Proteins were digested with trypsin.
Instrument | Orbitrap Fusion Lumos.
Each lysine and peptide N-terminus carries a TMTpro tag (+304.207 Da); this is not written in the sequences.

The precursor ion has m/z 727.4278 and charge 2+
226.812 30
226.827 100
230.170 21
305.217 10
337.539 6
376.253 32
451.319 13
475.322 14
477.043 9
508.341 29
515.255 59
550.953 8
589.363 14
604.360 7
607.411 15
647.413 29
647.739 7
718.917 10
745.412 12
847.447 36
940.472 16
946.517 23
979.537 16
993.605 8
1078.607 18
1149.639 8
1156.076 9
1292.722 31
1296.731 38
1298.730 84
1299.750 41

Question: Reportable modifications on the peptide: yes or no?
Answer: No modification to report.

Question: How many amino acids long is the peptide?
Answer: 8 residues long.

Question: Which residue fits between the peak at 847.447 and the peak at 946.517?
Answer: Difference 99.070, in line with valine (V) (residue mass 99.068).

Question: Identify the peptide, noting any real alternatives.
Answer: AVNEEVGK
Match confidence: very strong

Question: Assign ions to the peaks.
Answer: 451.319 (y1), 508.341 (y2), 607.411 (y3), 979.537 (y6), 1078.607 (y7), 376.253 (b1), 475.322 (b2), 589.363 (b3), 847.447 (b5), 946.517 (b6), 718.917 (p-NH3^2), 305.217 (whole tag)

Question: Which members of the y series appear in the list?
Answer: y1, y2, y3, y6 and y7.